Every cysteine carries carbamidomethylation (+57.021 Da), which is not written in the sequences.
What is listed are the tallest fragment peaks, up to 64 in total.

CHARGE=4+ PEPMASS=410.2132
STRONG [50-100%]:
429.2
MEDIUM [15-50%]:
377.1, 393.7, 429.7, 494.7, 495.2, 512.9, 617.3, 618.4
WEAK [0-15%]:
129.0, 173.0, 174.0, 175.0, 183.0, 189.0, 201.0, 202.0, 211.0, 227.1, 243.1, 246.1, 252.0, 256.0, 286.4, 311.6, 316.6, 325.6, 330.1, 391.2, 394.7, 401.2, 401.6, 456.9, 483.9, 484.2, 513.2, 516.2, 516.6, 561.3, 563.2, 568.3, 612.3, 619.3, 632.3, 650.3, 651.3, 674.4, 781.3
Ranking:
- TSKGEFMASAPREVK | 0.99
Molecular formula: C70H116N20O23S; Precursor error: -0.4 ppm; Explained intensity: 45%; Cleavages seen: 6 of 14; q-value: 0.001; Residues whose order the peaks leave open: T1-S2, K3-E5, S9-E13, V14-K15
Identified fragments: 429.2 (y8^2); 494.7 (y9^2); 393.7 (y7^2); 484.2 (y13^3); 650.3 (b6); 391.2 (b7^2); 513.2 (y14^3 or y4-H2O); 246.1 (y2); 325.6 (b6^2); 651.3 (b6 M+1); 129.0 (y1-H2O); 781.3 (b7); 568.3 (y10^2); 252.0 (b5^2)

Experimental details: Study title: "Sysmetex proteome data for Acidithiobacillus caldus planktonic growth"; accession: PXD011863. The analysed material came from Acidithiobacillus caldus. Experimental condition: material: planktonic cells. Cleaved with trypsin. MS used: LTQ Orbitrap Elite. Fragments were measured at unit resolution, so match them within 0.5 m/z.